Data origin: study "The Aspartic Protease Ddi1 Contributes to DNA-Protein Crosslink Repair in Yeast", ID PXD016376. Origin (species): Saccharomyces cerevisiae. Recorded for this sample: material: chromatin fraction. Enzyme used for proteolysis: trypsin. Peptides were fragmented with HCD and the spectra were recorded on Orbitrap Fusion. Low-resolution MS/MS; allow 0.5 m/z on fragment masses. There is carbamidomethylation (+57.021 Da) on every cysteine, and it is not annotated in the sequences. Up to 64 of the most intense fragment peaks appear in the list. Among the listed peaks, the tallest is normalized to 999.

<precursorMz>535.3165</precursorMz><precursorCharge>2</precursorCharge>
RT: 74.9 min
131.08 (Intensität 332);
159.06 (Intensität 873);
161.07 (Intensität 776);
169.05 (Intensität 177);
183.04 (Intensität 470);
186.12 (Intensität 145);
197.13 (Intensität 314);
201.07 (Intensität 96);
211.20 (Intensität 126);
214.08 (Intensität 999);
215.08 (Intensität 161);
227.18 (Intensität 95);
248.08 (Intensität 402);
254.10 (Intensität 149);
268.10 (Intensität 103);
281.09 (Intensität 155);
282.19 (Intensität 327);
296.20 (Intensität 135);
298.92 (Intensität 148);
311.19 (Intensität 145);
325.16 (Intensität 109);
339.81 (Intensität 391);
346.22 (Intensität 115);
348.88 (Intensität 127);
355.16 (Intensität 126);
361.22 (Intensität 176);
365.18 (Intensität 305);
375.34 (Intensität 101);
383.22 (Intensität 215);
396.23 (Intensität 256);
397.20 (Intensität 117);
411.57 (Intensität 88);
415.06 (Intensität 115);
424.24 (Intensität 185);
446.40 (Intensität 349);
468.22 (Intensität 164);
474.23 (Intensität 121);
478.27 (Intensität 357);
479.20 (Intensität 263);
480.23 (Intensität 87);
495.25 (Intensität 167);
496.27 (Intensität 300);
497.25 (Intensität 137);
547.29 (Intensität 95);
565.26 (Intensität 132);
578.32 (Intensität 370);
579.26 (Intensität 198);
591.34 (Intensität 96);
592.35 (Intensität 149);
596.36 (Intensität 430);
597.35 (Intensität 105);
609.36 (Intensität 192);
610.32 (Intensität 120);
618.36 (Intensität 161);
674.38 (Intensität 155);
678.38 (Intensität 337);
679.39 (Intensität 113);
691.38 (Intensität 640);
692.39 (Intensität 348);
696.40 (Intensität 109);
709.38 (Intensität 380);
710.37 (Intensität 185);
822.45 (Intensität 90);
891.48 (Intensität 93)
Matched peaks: y2 = 161.07, a2 = 186.12, b2-NH3 = 197.13, b2 = 214.08, y3 = 248.08, b3 = 311.19, y4 = 361.22, a4 = 396.23, b4 = 424.24, y5 = 474.23, b5-NH3 = 478.27, b5 = 495.25, b6-H2O = 578.32, b6 = 596.36, b6 iso1 = 597.35, b7-H2O = 691.38, b7-H2O iso1 = 692.39, b7 = 709.38, b7 iso1 = 710.37, b8 = 822.45, b9-H2O = 891.48
Match: VNPIATILSAA (secure, 99%)
Formula: C48H84N12O15 | Theoretical neutral mass: 1068.6179 Da | Bonds covered: 8 of 10 | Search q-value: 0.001